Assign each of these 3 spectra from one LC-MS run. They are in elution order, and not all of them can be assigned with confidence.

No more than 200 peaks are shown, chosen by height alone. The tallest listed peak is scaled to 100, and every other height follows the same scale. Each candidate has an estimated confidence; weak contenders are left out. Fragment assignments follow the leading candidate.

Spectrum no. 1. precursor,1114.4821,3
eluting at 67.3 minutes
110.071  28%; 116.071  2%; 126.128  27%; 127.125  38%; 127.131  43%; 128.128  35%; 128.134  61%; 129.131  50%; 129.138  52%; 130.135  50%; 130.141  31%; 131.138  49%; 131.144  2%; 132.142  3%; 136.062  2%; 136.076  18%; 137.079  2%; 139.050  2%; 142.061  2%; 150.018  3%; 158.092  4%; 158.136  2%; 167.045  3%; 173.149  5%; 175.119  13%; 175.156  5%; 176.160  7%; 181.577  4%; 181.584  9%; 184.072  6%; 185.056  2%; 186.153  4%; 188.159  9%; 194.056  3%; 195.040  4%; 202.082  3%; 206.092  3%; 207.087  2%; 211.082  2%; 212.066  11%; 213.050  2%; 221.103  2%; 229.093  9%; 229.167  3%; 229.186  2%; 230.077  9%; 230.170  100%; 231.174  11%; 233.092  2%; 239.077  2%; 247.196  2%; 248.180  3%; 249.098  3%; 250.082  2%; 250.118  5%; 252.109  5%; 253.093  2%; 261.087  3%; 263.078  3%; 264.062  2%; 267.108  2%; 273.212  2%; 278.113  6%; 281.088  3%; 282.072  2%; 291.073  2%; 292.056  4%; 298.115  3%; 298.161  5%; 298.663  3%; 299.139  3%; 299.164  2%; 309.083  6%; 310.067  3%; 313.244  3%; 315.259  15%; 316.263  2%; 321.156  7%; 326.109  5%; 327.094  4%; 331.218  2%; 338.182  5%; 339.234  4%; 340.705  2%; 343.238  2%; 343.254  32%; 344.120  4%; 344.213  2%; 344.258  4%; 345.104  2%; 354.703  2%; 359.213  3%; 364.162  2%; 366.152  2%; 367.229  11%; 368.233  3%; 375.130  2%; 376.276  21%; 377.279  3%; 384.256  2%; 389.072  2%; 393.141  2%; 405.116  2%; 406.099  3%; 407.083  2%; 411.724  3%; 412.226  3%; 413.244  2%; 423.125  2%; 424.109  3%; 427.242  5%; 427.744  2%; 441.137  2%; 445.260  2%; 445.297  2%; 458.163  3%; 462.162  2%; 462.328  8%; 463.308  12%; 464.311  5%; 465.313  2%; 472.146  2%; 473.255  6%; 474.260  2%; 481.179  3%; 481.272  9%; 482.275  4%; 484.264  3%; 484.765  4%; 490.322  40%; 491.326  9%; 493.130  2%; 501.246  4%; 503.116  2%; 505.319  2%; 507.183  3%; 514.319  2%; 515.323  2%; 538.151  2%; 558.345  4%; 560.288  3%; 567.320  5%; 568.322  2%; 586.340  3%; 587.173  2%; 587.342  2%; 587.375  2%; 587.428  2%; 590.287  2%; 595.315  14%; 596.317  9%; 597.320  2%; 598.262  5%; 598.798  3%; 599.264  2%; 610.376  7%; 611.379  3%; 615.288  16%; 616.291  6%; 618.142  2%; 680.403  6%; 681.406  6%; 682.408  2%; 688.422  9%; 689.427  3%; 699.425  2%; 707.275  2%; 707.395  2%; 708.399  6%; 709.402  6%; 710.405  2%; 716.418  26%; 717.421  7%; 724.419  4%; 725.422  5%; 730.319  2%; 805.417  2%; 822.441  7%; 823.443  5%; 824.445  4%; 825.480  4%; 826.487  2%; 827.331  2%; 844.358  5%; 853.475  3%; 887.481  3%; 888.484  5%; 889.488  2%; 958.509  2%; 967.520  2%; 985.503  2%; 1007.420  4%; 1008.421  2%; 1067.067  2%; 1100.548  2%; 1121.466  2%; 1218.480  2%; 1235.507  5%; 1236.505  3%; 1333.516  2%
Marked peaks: 376.28 [y1] | 463.31 [y2] | 610.38 [y3] | 724.42 [y4] | 887.48 [y5] | 367.23 [b1] | 481.27 [b2] | 595.32 [b3] | 298.16 [b3^2+] | 708.40 [b4] | 354.70 [b4^2+] | 822.44 [b5] | 411.72 [b5^2+] | 985.50 [b6] | 445.30 [y2-18] | 707.40 [y4-17] | 805.42 [b5-17] | 339.23 [a1] | 567.32 [a3] | 680.40 [a4] | 344.12 [NND internal] | 345.10 [NDD internal] | 458.16 [NNND internal] | 110.07 [imm. H] | 136.08 [imm. Y] | 230.17 [intact tag] | 126.13 [tag reporter] | 127.13 [tag reporter] | 127.13 [tag reporter] | 128.13 [tag reporter] | 128.13 [tag reporter] | 129.13 [tag reporter] | 129.14 [tag reporter] | 130.14 [tag reporter] | 130.14 [tag reporter] | 131.14 [tag reporter] | 131.14 [tag reporter] | 132.14 [tag reporter M+1] | 137.08 [imm. Y M+1] | 231.17 [intact tag M+1] | 298.66 [b3^2+ M+1] | 299.16 [b3^2+ M+2] | 368.23 [b1 M+1] | 377.28 [y1 M+1] | 412.23 [b5^2+ M+1] | 464.31 [y2 M+1] | 465.31 [y2 M+2] | 482.28 [b2 M+1] | 568.32 [a3 M+1] | 596.32 [b3 M+1] | 597.32 [b3 M+2] | 611.38 [y3 M+1] | 823.44 [b5 M+1] | 824.45 [b5 M+2]
Proposed peptide: (tmt)-HNNINYNNNDDNVNNS(ph)C(cam)EYNFSK(tmt)
Probability correct: 45%
Alternative assignments: (tmt)-HNNINY(ph)NNNDDNVNNSC(cam)EYNFSK(tmt) (prob. 40%)
The fragments leave the site open.

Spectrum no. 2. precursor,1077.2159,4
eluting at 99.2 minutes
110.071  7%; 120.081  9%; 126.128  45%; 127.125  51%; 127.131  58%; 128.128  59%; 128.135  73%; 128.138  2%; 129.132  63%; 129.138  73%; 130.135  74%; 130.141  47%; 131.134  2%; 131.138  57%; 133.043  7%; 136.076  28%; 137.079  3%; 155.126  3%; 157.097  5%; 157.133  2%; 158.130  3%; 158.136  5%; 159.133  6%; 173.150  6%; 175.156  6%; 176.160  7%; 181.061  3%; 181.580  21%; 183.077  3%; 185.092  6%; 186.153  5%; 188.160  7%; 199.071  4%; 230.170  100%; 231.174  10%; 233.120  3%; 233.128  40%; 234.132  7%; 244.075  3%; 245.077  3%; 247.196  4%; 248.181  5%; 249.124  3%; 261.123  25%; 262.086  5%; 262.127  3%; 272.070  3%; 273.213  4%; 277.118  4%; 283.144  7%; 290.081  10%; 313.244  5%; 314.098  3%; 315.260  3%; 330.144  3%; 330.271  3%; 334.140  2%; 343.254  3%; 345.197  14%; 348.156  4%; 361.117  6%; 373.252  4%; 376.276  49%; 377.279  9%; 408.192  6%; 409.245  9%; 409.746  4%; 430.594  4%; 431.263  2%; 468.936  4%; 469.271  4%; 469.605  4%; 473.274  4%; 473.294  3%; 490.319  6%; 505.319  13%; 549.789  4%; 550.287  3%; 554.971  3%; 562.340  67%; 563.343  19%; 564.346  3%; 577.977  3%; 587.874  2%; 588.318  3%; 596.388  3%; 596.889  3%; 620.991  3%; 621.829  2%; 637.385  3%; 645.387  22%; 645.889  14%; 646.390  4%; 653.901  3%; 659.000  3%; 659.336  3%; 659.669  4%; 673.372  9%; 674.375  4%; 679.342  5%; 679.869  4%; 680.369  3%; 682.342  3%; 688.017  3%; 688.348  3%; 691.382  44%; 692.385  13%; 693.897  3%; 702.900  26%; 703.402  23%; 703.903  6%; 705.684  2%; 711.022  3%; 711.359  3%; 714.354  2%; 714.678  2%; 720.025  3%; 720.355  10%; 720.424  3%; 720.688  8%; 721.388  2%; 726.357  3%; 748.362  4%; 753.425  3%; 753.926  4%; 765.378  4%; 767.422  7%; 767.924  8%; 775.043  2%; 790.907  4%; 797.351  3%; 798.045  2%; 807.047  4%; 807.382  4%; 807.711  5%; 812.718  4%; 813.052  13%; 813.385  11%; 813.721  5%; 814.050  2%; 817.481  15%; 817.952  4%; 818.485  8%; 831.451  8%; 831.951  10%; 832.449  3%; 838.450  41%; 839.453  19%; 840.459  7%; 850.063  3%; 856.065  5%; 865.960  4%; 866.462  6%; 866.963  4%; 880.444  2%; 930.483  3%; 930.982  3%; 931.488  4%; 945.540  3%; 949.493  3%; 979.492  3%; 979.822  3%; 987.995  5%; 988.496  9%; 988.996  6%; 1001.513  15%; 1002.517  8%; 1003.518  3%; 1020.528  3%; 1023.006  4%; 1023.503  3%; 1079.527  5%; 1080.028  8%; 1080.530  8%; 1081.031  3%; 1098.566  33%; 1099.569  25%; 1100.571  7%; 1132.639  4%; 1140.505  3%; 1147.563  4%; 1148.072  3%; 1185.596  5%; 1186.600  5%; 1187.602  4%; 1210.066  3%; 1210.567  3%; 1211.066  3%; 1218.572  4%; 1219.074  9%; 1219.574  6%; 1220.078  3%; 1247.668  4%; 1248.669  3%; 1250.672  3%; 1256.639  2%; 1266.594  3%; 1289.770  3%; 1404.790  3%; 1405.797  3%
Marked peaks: 376.28 [y1] | 505.32 [y2] | 562.34 [y3] | 691.38 [y4] | 838.45 [y5] | 1001.51 [y6] | 1098.57 [y7] | 549.79 [y7^2+] | 1185.60 [y8] | 1256.64 [y9] | 345.20 [b1] | 817.48 [b3] | 409.25 [b3^2+] | 587.87 [b4^2+] | 1289.77 [b5] | 645.39 [b5^2+] | 430.59 [b5^3+] | 1404.79 [b6] | 702.90 [b6^2+] | 468.94 [b6^3+] | 767.42 [b7^2+] | 831.45 [b8^2+] | 673.37 [y4-18] | 693.90 [b6-18^2+] | 865.96 [b9-98^2+] | 930.48 [b10-98^2+] | 988.00 [b11-98^2+] | 157.10 [SP-28 internal] | 185.09 [SP internal] | 233.13 [PY-28 internal] | 245.08 [DE internal] | 249.12 [FE-28 internal] | 261.12 [PY internal] | 262.09 [EC(cam)-28 internal] | 272.07 [EC(cam)-18 internal] | 277.12 [FE internal] | 290.08 [EC(cam) internal] | 330.14 [SPY-18 internal] | 334.14 [FEG internal] | 348.16 [SPY internal] | 361.12 [C(cam)EA internal] | 408.19 [PYF internal] | 473.29 [K(tmt)D internal] | 588.32 [DK(tmt)D internal] | 120.08 [imm. F] | 133.04 [imm. C(cam)] | 136.08 [imm. Y] | 230.17 [intact tag] | 126.13 [tag reporter] | 127.13 [tag reporter] | 127.13 [tag reporter] | 128.13 [tag reporter] | 128.14 [tag reporter] | 128.14 [tag reporter] | 129.13 [tag reporter] | 129.14 [tag reporter] | 130.14 [tag reporter] | 130.14 [tag reporter] | 131.13 [tag reporter] | 131.14 [tag reporter] | 137.08 [imm. Y M+1] | 231.17 [intact tag M+1] | 234.13 [PY-28 internal M+1] | 262.13 [PY internal M+1] | 377.28 [y1 M+1] | 409.75 [b3^2+ M+1] | 469.27 [b6^3+ M+1] | 469.61 [b6^3+ M+2] | 550.29 [y7^2+ M+1] | 563.34 [y3 M+1] | 564.35 [y3 M+2] | 645.89 [b5^2+ M+1] | 646.39 [b5^2+ M+2] | 674.38 [y4-18 M+1] | 692.39 [y4 M+1] | 703.40 [b6^2+ M+1] | 703.90 [b6^2+ M+2] | 767.92 [b7^2+ M+1] | 818.49 [b3 M+1] | 831.95 [b8^2+ M+1] | 832.45 [b8^2+ M+2] | 839.45 [y5 M+1] | 840.46 [y5 M+2] | 866.46 [b9-98^2+ M+1] | 866.96 [b9-98^2+ M+2] | 930.98 [b10-98^2+ M+1] | 931.49 [b10-98^2+ M+2] | 988.50 [b11-98^2+ M+1] | 989.00 [b11-98^2+ M+2] | 1002.52 [y6 M+1] | 1003.52 [y6 M+2] | 1099.57 [y7 M+1] | 1100.57 [y7 M+2] | 1186.60 [y8 M+1] | 1187.60 [y8 M+2] | 1405.80 [b6 M+1]
Proposed peptide: (tmt)-DK(tmt)DK(tmt)DDEQS(ph)EDS(ph)NYDEC(cam)EASPYFEGEK(tmt)
Probability correct: 50%
Alternative assignments: (tmt)-DK(tmt)DK(tmt)DDEQS(ph)EDSNY(ph)DEC(cam)EASPYFEGEK(tmt) (prob. 30%); (tmt)-DK(tmt)DK(tmt)DDEQS(ph)EDSNYDEC(cam)EAS(ph)PYFEGEK(tmt) (prob. 15%)
The fragments leave the site open.

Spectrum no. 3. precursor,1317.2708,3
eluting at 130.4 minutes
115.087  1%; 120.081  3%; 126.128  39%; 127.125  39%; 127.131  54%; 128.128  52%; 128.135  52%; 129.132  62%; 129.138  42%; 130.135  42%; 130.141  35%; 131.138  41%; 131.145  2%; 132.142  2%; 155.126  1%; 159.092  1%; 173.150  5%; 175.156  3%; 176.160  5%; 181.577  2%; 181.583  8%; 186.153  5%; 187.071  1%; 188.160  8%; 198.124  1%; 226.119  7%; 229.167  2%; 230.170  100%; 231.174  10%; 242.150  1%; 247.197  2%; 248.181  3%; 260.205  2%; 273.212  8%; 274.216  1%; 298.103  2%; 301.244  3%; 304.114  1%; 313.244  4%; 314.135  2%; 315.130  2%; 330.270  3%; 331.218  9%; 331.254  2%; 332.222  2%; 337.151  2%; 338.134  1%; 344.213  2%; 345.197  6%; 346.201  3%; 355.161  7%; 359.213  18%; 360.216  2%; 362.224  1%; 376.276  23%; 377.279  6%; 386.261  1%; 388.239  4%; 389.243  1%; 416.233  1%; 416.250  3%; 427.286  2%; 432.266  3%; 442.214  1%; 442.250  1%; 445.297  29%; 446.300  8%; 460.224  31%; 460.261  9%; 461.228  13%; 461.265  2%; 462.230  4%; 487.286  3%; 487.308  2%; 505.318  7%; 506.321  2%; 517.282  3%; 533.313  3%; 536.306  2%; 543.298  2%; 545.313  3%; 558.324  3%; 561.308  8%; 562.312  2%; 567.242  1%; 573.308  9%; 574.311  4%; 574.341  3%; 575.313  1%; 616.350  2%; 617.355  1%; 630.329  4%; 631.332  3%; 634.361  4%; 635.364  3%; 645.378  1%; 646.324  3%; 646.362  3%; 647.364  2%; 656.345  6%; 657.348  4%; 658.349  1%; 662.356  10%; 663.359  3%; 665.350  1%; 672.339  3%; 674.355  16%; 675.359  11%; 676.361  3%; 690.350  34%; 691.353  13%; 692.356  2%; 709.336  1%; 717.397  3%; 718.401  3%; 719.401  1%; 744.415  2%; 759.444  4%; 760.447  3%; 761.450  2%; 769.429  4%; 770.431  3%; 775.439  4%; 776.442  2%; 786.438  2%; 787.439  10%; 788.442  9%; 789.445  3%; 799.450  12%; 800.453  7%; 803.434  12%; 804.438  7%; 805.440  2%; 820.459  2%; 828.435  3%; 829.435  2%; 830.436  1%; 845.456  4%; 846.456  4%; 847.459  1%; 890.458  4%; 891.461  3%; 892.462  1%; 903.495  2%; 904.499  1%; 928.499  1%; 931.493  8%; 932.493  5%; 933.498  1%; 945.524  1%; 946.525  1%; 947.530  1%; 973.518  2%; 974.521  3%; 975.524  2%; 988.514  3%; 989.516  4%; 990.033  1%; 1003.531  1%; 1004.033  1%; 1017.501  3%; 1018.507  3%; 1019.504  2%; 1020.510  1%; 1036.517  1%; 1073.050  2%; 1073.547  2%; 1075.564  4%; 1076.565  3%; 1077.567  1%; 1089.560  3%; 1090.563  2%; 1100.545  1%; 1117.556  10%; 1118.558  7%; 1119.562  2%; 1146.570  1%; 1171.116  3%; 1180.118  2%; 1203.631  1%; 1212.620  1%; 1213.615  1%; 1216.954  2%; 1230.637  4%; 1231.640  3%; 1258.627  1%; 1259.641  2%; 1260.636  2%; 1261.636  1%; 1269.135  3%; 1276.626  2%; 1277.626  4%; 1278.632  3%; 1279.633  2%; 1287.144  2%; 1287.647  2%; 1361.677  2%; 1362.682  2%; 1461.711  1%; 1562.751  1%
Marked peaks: 376.28 [y1] | 536.31 [y2] | 665.35 [y3] | 890.46 [y5] | 359.21 [b1] | 460.26 [b2] | 561.31 [b3] | 690.35 [b4] | 803.43 [b5] | 931.49 [b6] | 988.51 [b7] | 1117.56 [b8] | 1230.64 [b9] | 442.25 [b2-18] | 543.30 [b3-18] | 672.34 [b4-18] | 1212.62 [b9-18] | 331.22 [a1] | 432.27 [a2] | 533.31 [a3] | 662.36 [a4] | 775.44 [a5] | 903.50 [a6] | 1089.56 [a8] | 315.13 [QGE internal] | 337.15 [EPQ-18 internal] | 355.16 [EPQ internal] | 645.38 [GETK(tmt) internal] | 120.08 [imm. F] | 230.17 [intact tag] | 126.13 [tag reporter] | 127.13 [tag reporter] | 127.13 [tag reporter] | 128.13 [tag reporter] | 128.14 [tag reporter] | 129.13 [tag reporter] | 129.14 [tag reporter] | 130.14 [tag reporter] | 130.14 [tag reporter] | 131.14 [tag reporter] | 131.15 [tag reporter] | 132.14 [tag reporter M+1] | 231.17 [intact tag M+1] | 332.22 [a1 M+1] | 360.22 [b1 M+1] | 377.28 [y1 M+1] | 461.27 [b2 M+1] | 562.31 [b3 M+1] | 663.36 [a4 M+1] | 691.35 [b4 M+1] | 692.36 [b4 M+2] | 776.44 [a5 M+1] | 804.44 [b5 M+1] | 805.44 [b5 M+2] | 891.46 [y5 M+1] | 892.46 [y5 M+2] | 904.50 [a6 M+1] | 932.49 [b6 M+1] | 933.50 [b6 M+2] | 989.52 [b7 M+1] | 1090.56 [a8 M+1] | 1118.56 [b8 M+1] | 1119.56 [b8 M+2] | 1213.62 [b9-18 M+1] | 1231.64 [b9 M+1]
Proposed peptide: (tmt)-ETTEIQGEIM(ox)GETK(tmt)S(ph)S(ph)IEADFEPQEC(cam)K(tmt)
Probability correct: 45%
Alternative assignments: (tmt)-ETTEIQGEIM(ox)GET(ph)K(tmt)SS(ph)IEADFEPQEC(cam)K(tmt) (prob. 25%); (tmt)-ETTEIQGEIM(ox)GET(ph)K(tmt)S(ph)SIEADFEPQEC(cam)K(tmt) (prob. 20%)
The fragments leave the site open.

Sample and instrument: Organism(s): Plasmodium falciparum 3D7. Sample details: strain: 3D7 DiCre PP7-HA:loxP; material: schizonts (saponin-lysed parasite pellet); medium: RPMI 1640 with Albumax II in human erythrocytes; extract: SMOAC phosphopeptide enrichment, basic reversed-phase fractionation; tmt channels: vehicle (DMSO) vs rapamycin-induced PP7 disruption, 5 each; fraction: fraction 4. Cleavage enzyme: trypsin. Instrument: Orbitrap Eclipse; fragmentation: HCD.